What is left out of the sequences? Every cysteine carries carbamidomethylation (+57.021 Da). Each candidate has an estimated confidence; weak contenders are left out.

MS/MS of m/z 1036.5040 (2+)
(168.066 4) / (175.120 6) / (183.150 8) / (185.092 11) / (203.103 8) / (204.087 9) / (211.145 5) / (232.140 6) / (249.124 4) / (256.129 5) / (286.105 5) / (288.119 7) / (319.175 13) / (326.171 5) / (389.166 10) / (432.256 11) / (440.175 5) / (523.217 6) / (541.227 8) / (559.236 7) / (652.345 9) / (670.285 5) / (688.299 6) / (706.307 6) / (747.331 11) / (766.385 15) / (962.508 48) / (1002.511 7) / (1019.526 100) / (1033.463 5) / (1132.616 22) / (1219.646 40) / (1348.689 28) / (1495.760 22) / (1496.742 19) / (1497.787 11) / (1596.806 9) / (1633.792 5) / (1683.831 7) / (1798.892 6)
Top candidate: TTADSTFESLGPVNGYLSGR
Certainty: near certain
Formula: C89H138N24O33
Precursor mass error: +3.7 ppm
Share of listed intensity explained: 77%
Bond coverage: 15 of 19
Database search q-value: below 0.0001
What each peak is:
- 175.12: y1
- 185.09: b2-H2O
- 203.10: b2
- 232.14: y2
- 249.12: int(TF)
- 256.13: b3-H2O
- 288.12: int(TAD)
- 319.18: y3
- 389.17: b4
- 432.26: y4
- 559.24: b6-H2O
- 652.35: y6
- 706.31: b7-H2O
- 766.39: y7
- 962.51: y9
- 1002.51: y10-NH3
- 1019.53: y10
- 1132.62: y11
- 1219.65: y12
- 1348.69: y13
- 1495.76: y14
- 1596.81: y15
- 1683.83: y16

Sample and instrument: Digestion: trypsin. Fragmented using HCD.